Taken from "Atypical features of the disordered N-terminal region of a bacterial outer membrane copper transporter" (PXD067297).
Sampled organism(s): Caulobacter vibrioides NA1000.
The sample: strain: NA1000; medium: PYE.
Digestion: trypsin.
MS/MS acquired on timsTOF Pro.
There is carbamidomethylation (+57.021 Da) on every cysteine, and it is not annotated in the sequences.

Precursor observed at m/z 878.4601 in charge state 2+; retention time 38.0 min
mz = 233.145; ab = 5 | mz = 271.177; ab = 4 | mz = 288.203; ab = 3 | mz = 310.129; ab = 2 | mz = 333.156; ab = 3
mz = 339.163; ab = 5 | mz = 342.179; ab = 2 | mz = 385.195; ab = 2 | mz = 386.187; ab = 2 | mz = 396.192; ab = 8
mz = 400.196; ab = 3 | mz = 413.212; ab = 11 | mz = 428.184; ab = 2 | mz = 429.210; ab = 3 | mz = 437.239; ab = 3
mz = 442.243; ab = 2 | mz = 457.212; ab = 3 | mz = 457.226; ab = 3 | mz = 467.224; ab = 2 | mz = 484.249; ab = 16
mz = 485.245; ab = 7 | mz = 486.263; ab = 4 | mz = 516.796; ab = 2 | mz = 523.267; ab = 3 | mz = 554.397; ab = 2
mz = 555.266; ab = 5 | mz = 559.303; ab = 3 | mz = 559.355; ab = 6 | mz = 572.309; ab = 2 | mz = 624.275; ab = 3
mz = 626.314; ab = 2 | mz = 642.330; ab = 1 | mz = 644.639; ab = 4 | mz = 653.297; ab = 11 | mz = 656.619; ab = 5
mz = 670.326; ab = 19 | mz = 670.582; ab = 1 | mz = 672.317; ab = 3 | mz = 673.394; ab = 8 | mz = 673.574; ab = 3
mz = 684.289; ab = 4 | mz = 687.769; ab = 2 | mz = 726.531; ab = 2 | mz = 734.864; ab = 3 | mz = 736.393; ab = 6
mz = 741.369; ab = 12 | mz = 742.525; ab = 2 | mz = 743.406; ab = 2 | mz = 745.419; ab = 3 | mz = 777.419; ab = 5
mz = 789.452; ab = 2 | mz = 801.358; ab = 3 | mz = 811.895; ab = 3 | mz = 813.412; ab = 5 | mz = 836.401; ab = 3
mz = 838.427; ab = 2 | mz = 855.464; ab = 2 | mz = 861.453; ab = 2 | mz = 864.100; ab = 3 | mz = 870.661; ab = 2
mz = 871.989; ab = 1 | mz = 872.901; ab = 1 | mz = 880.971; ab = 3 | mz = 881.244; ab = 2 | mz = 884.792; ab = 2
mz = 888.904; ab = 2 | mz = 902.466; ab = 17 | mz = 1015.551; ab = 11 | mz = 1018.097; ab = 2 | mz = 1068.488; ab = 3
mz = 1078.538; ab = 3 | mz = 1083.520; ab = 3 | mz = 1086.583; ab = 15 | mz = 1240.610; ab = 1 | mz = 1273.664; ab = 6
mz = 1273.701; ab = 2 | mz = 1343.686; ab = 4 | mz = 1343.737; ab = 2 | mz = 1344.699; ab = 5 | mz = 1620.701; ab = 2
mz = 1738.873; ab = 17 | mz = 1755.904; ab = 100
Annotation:
m/z 271.177: y2-NH3
m/z 288.203: y2
m/z 342.179: b4
m/z 396.192: b5-NH3
m/z 400.196: AAWA internal
m/z 413.212: b5
m/z 442.243: AWAL internal
m/z 467.224: b6-NH3
m/z 484.249: b6
m/z 559.355: y5
m/z 642.330: a7
m/z 653.297: b7-NH3
m/z 670.326: b7
m/z 673.394: y6
m/z 736.393: y14++
m/z 741.369: b8
m/z 777.419: y15-NH3++
m/z 902.466: y8
m/z 1015.551: y9
m/z 1083.520: b11
m/z 1086.583: y10
m/z 1343.686: y12
m/z 1344.699: y12 iso1
m/z 1755.904: prec
Possible peptides:
* GQVGAAWALNDNATVLR (prob. 0.99)
Intensity explained: 61%
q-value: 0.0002
From protein: Vitamin B12 receptor (CCNA_01826, A0A0H3C7I0)
Taxon: Caulobacter vibrioides
Neutral mass: 1754.906 Da
Cleavage: one end was not made by the enzyme
Order not shown by the fragments: G1-V3, N10-D11, A13-V15, L16-R17